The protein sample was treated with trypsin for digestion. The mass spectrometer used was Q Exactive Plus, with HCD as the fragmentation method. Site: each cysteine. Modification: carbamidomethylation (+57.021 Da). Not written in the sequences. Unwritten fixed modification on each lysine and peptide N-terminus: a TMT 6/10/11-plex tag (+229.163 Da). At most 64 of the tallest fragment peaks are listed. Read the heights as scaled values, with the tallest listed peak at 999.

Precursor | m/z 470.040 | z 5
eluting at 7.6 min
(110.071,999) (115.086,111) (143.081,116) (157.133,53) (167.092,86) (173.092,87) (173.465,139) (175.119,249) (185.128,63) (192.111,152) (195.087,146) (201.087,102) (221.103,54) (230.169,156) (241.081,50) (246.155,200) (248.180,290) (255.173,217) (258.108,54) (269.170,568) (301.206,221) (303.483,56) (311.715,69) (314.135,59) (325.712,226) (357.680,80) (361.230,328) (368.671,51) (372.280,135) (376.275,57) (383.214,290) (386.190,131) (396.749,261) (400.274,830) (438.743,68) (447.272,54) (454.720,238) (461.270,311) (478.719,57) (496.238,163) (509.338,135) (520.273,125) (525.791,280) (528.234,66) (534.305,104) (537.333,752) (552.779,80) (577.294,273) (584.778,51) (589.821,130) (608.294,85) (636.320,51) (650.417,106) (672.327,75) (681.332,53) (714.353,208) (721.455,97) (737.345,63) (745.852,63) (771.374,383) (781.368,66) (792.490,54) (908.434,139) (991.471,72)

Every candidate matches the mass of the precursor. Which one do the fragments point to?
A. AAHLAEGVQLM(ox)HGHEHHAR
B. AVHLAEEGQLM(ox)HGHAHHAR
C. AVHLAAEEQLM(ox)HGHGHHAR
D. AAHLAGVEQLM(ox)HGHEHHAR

The answer is AVHLAAEEQLM(ox)HGHGHHAR, option C.

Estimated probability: 99%
Ions assigned:
110.07 → immonium H
115.09 → int AA-CO
143.08 → int AA
157.13 → int LA-CO
167.09 → int HG-CO
173.09 → int AE-CO
175.12 → y1
185.13 → int LA
192.11 → y3^2
195.09 → int HG
201.09 → int AE
230.17 → whole tag
246.16 → y2
258.11 → int EQ
269.17 → b3^2
301.21 → b1
303.48 → y8^3
325.71 → b4^2
357.68 → y6^2
361.23 → b5^2
372.28 → a2
383.21 → y3
386.19 → y7^2
396.75 → b6^2
400.27 → b2
454.72 → y8^2
461.27 → b7^2
496.24 → y9-CH4SO^2
509.34 → a3
520.27 → y4
525.79 → b8^2
528.23 → y9^2
537.33 → b3
552.78 → y10-CH4SO^2
577.29 → y5
584.78 → y10^2
589.82 → b9^2
650.42 → b4
714.35 → y6
721.46 → b5
771.37 → y7
792.49 → b6
908.43 → y8
991.47 → y9-CH4SO